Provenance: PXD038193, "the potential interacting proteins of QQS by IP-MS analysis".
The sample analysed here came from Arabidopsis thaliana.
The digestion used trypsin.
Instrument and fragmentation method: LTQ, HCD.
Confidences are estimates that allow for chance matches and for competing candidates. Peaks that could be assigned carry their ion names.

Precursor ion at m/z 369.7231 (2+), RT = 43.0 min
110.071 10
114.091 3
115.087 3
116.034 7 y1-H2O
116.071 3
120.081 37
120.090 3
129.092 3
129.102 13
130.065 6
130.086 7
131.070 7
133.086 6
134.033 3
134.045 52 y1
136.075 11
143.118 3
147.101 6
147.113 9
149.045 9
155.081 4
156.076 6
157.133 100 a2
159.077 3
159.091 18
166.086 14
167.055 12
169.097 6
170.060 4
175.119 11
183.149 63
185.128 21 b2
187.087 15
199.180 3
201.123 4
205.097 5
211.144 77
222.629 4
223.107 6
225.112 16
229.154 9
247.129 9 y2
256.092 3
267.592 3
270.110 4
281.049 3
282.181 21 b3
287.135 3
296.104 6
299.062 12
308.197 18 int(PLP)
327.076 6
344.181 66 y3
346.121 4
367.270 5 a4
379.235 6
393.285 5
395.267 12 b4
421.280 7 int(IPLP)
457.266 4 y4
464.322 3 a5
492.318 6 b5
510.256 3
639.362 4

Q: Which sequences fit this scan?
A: AIPLPLD
ID confidence: good, 90%

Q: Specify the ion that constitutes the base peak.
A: m/z 157.133 is labelled a2, which refers to the first 2 residues (AI), charge 1+, minus CO.